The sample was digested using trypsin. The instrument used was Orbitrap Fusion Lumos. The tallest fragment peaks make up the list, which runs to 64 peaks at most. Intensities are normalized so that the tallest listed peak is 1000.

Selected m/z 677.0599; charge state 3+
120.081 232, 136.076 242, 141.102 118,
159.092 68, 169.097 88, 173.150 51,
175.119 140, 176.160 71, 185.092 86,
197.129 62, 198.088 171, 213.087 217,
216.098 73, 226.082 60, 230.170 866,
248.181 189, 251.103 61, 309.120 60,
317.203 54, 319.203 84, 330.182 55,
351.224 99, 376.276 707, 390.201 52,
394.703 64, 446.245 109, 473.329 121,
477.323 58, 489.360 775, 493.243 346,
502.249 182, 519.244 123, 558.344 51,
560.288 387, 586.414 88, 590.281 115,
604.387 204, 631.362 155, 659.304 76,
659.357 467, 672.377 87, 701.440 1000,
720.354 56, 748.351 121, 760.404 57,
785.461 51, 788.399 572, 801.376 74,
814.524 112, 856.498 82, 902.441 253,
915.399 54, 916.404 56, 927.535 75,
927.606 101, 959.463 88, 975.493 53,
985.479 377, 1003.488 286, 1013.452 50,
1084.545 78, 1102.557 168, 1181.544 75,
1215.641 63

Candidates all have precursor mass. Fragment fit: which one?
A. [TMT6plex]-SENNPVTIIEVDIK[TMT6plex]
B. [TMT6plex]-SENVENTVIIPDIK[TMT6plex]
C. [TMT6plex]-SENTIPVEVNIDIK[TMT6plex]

B = [TMT6plex]-SENVENTVIIPDIK[TMT6plex]. Totals of matched b and y ions: 6 for A, 16 for B and 6 for C.

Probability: 99%
Fragment annotation:
376.276  y1
489.360  y2
604.387  y3
701.440  y4
351.224  y4++
814.524  y5
927.606  y6
317.203  b1
446.245  b2
560.288  b3
659.357  b4
788.399  b5
902.441  b6
1003.488  b7
1102.557  b8
1215.641  b9
985.479  b7-H2O
1084.545  b8-H2O
631.362  a4
760.404  a5
975.493  a7
185.092  internal PD-CO
198.088  internal NT-H2O
213.087  internal PD
216.098  internal NT
230.170  cleaved tag